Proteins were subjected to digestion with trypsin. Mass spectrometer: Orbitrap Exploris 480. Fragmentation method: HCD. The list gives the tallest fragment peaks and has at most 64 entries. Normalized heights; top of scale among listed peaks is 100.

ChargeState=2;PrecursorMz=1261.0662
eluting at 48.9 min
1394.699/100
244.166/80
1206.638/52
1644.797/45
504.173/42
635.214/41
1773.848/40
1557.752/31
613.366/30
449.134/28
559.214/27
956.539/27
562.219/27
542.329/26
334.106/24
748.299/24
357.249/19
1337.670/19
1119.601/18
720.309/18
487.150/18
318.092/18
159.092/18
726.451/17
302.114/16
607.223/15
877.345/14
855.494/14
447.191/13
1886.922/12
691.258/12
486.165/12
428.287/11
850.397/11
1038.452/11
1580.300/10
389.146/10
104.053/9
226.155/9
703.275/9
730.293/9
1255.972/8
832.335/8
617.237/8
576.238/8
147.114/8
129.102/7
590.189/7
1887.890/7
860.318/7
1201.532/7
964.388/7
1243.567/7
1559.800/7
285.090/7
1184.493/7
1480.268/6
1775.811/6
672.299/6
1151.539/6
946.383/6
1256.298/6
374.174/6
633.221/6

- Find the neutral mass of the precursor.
  It is 2520.118 Da, since (m/z − 1.00728) × 2 gives that value.

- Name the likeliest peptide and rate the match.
  WDSDMIESYGMSYTELANALPK
Match confidence: 99%

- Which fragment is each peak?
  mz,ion
147.114,y1
244.166,y2
357.249,y3
428.287,y4
542.329,y5
613.366,y6
726.451,y7
855.494,y8
956.539,y9
1119.601,y10
1206.638,y11
1337.670,y12
1394.699,y13
1557.752,y14
1644.797,y15
1773.848,y16
1886.922,y17
302.114,b2
389.146,b3
504.173,b4
635.214,b5
748.299,b6
877.345,b7
129.102,y1-H2O
226.155,y2-H2O
486.165,b4-H2O
730.293,b6-H2O
607.223,a5
318.092,DSD internal
334.106,SDM internal
374.174,MIE internal
447.191,SDMI internal
449.134,DSDM internal
104.053,M immonium
159.092,W immonium

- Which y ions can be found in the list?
  y1, y2, y3, y4, y5, y6, y7, y8, y9, y10, y11, y12, y13, y14, y15, y16 and y17.

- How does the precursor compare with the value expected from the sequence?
  The error is -0.4 ppm relative to the theoretical m/z of 1261.0667.

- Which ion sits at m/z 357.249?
  The peak at m/z 357.249 is assigned to y3, which represents the last 3 residues (LPK), charge 1+.